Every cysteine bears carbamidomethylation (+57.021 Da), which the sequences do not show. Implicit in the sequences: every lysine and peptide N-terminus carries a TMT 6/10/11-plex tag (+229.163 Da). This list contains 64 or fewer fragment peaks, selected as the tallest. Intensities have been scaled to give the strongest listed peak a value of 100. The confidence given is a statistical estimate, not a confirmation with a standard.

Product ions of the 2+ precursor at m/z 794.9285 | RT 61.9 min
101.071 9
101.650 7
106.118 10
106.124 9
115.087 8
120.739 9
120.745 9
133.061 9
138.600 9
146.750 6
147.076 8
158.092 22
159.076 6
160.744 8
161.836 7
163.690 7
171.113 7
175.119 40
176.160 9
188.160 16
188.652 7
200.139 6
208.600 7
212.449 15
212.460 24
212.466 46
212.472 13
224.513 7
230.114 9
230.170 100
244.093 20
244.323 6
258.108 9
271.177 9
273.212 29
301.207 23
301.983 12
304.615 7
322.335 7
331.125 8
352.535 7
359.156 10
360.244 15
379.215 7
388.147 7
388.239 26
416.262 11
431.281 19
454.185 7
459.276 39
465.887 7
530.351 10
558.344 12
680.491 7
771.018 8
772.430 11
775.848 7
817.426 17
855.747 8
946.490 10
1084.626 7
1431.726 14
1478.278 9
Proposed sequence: ASAVGSDQVEQLR
Confidence: confident, 99%
Molecular formula: C63[13C]4H114N19[15N]O24; Calculated mass: 1587.8419 Da; Precursor mass error: +0.3 ppm; Explained intensity: 49%
Explained peaks:
175.119  y1
416.262  y3
772.430  y6
301.207  b1
388.239  b2
459.276  b3
558.344  b4
817.426  b7
158.092  y1-NH3
271.177  y2-NH3
273.212  a1
360.244  a2
431.281  a3
530.351  a4
331.125  internal SDQ
359.156  internal VGSD
388.147  internal GSDQ
101.071  Imm-Q
230.170  cleaved tag

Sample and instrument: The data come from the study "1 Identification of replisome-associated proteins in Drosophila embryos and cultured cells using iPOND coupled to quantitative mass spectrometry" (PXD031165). The sample under study is from Drosophila melanogaster. Experimental condition: material: whole embryos; time: 3-5 h after egg laying (post-MZT); extract: iPOND streptavidin pull-down of EdU-labelled nascent chromatin; multiplexed conditions: EdU pulse and thymidine chase replicates. Digest: trypsin. Method used for fragmentation: HCD.